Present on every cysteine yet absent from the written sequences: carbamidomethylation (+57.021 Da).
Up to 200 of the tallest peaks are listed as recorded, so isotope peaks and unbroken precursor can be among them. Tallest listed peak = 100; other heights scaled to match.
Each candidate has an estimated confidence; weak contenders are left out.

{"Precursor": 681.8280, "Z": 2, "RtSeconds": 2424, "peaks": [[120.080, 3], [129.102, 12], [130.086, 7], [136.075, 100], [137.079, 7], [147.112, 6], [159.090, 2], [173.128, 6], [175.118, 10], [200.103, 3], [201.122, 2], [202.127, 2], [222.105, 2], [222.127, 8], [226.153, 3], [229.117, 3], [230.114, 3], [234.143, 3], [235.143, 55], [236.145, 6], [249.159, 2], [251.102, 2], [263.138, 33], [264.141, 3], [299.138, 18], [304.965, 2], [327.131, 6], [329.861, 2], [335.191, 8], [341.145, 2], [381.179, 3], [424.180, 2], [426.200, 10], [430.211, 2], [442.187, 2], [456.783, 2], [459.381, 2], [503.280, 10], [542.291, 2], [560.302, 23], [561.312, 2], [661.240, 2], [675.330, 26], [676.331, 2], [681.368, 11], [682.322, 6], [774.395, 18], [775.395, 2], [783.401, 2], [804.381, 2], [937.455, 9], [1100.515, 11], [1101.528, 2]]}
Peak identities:
147.112  y(1)+ +K
234.143  y(2)+ +S
335.191  y(3)+ +T
503.280  y(5)+ +PA
560.302  y(6)+ +G
675.330  y(7)+ +N(deam)
774.395  y(8)+ +V
937.455  y(9)+ +Y
1100.515  y(10)+ +Y
263.138  b(2)+ +YV
426.200  b(3)+ +Y
129.102  y(1)-H2O+
130.086  y(1)-NH3+
542.291  y(6)-H2O+
235.143  a(2)+
299.138  YY-CO internal
327.131  YY internal
341.145  N(deam)GPA internal
136.075  imm Y
137.079  imm Y 13C
236.145  a(2)+ 13C
264.141  b(2)+ 13C
676.331  y(7)+ 13C
775.395  y(8)+ 13C
Assignment: YVYYVN(deam)GPATSK
Assignment confidence: 0.99
Close rivals: n/a
Modified residues: deamidation on N6 | Formula: C64H91N13O20 | Calculated monoisotopic mass: 1361.6503 Da | Precursor mass error: -6.5 ppm | From protein: Dihydroxyacetone phosphate acyltransferase (Gnpat, P98192) | Location: 648-659 | Taxon: Mus musculus | Order not fixed by the main ion series: Y1-V2, P8-A9

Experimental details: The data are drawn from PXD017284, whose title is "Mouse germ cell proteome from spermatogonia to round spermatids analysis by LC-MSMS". The origin of the sample is Mus musculus. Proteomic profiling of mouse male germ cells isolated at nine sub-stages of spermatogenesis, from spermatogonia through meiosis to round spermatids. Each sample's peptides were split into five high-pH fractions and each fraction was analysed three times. The sample: material: male germ cells; fraction: fraction 2. Proteolytic enzyme: trypsin. Instrument: Q Exactive HF (fragmentation by HCD).